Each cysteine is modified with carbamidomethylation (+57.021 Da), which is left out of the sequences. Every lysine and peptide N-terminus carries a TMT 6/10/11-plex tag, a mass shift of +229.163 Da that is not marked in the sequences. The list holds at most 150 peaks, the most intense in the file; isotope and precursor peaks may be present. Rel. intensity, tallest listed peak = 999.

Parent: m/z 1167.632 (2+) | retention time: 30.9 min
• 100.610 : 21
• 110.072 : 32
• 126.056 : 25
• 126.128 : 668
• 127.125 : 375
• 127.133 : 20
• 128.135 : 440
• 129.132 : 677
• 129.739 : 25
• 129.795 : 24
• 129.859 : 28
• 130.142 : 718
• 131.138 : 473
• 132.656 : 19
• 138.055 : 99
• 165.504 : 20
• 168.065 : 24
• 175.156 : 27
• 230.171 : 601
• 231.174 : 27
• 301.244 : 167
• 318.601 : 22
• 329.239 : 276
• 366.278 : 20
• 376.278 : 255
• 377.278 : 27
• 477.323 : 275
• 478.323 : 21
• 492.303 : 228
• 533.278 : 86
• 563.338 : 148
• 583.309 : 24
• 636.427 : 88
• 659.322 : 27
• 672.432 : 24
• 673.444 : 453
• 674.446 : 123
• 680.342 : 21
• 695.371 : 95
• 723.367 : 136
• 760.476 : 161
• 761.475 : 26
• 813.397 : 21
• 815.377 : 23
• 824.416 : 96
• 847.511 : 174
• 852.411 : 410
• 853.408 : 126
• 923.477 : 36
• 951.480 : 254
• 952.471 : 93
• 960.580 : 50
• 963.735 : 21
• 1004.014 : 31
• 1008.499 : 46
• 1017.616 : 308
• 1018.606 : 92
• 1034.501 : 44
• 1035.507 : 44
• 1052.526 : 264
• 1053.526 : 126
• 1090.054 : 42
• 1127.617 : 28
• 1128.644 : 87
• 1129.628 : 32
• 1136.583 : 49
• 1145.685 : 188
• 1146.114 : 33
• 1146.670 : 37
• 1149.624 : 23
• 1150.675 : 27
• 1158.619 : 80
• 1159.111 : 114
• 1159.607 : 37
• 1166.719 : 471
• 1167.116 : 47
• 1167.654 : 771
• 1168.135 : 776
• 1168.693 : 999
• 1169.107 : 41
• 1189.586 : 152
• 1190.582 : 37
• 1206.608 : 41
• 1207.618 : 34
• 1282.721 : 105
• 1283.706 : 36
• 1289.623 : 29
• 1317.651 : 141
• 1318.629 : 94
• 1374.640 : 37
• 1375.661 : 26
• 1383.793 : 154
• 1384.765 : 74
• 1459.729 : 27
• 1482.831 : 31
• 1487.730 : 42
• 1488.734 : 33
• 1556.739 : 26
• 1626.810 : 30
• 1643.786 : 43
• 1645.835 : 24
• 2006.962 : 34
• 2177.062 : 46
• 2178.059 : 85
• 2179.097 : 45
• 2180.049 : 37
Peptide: VYACEVTHQGLSSPVTK (0.99)
Modifications: only the fixed ones | Backbone bonds with an ion: 15 of 16 | Neutral mass: 2333.249 Da | Stretches of unproven order: P14-V15
What each peak is: H immonium 110.072 | reporter 126.128 | reporter 127.125 | reporter 127.133 | reporter 128.135 | reporter 129.132 | reporter 130.142 | reporter 131.138 | intact tag 230.171 | intact tag isotope 231.174 | a(1) 301.244 | b(1) 329.239 | y(1) 376.278 | y(1) isotope 377.278 | y(2) 477.323 | y(2) isotope 478.323 | b(2) 492.303 | b(3) 563.338 | b(9)++ 659.322 | y(4) 673.444 | y(4) isotope 674.446 | a(4) 695.371 | b(4) 723.367 | y(5) 760.476 | y(5) isotope 761.475 | a(5) 824.416 | y(6) 847.511 | b(5) 852.411 | b(5) isotope 853.408 | b(6) 951.480 | y(7) 960.580 | y(8) 1017.616 | b(7)-H2O 1034.501 | b(7)-H2O isotope 1035.507 | b(7) 1052.526 | b(7) isotope 1053.526 | y(9)-NH3 1128.644 | y(9) 1145.685 | parent-H2O++ 1158.619 | parent-H2O++ isotope 1159.111 | parent-H2O++ 2nd isotope 1159.607 | b(8) 1189.586 | b(8) isotope 1190.582 | y(10) 1282.721 | b(9) 1317.651 | y(11) 1383.793 | y(12) 1482.831 | b(11) 1487.730 | b(11) isotope 1488.734 | b(13)-H2O 1643.786

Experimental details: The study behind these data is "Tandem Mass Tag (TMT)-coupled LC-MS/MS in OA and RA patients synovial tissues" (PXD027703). Organism: Homo sapiens. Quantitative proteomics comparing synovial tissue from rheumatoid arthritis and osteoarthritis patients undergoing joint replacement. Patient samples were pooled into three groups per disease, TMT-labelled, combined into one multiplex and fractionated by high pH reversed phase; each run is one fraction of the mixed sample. Experimental condition: run type: fraction series; material: synovial tissue; mixed groups: rheumatoid arthritis pools and osteoarthritis pools; extract: high pH reversed-phase peptide fraction. Proteins were digested with trypsin. Instrument used: Q Exactive. Fragmentation used: HCD.